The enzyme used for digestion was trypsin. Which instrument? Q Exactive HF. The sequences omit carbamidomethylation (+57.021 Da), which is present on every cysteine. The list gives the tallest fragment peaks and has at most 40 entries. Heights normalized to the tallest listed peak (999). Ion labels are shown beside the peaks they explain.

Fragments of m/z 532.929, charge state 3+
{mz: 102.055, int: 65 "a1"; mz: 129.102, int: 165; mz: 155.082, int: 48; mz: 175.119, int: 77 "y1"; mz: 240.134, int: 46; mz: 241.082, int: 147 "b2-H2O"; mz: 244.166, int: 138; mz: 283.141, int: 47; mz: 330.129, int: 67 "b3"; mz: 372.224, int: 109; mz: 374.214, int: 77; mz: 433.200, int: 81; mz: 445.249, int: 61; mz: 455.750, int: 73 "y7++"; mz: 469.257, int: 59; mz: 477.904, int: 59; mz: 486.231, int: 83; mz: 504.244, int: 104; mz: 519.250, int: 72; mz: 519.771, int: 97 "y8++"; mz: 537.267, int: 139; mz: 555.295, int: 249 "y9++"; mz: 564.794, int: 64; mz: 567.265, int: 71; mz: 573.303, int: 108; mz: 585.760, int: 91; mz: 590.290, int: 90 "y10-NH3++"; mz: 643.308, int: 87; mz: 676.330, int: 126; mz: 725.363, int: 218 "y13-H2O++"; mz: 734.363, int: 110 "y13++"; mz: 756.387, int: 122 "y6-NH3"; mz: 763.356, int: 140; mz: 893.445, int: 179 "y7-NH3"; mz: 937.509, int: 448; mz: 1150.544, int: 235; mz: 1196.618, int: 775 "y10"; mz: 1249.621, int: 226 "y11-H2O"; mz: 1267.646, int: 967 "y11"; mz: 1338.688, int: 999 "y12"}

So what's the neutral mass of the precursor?
1595.765 Da [(m/z − 1.00728) × 3].

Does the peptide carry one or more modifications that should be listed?
Yes (acetylation on the N-terminus).

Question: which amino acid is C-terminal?
Residue: arginine (R).

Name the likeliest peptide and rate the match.
[Acetyl]-SEAASAQHAEEIRR (almost certain, 99%)

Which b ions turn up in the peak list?
b3.